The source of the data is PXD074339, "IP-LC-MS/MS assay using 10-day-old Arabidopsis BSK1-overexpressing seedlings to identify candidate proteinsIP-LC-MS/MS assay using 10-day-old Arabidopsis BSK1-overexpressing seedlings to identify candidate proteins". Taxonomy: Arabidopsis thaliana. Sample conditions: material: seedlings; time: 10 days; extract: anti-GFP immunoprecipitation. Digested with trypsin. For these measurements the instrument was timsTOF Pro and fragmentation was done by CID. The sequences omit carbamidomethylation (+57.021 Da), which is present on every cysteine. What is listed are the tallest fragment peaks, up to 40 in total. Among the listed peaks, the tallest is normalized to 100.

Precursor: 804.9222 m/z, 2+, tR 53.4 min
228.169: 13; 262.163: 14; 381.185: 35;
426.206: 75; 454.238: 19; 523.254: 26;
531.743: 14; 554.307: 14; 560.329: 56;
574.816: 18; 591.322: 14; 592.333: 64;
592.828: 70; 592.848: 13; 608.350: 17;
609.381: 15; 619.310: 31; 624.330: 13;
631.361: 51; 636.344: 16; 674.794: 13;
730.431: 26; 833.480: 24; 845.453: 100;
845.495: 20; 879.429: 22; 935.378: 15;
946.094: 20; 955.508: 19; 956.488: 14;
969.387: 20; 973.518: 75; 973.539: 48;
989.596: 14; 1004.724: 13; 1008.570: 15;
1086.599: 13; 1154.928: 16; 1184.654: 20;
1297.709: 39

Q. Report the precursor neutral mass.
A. Multiplying (m/z − 1.00728) by 2 gives a neutral mass of 1607.830 Da.

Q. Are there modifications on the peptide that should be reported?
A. Yes, the peptide has cyclisation to pyroglutamate on the N-terminus.

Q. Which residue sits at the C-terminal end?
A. R, that is, arginine.

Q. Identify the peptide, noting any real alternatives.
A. (-17.03)-QSLNPLQDVAANISR
P(correct): 99%
Other candidates: none

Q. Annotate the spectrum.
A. {"560.33": "y5+", "631.36": "y6+", "730.43": "y7+", "845.45": "y8+", "973.52": "y9+", "1086.60": "y10+", "592.33": "y11++", "1297.71": "y12+", "426.21": "b4+", "523.25": "b5+", "636.34": "b6+", "879.43": "b8+", "955.51": "y9-H2O+", "956.49": "y9-NH3+", "619.31": "b6-NH3+", "608.35": "a6+", "454.24": "internal PLQD"}

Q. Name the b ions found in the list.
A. b4, b5, b6 and b8.

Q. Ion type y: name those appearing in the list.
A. y5, y6, y7, y8, y9, y10, y11 and y12.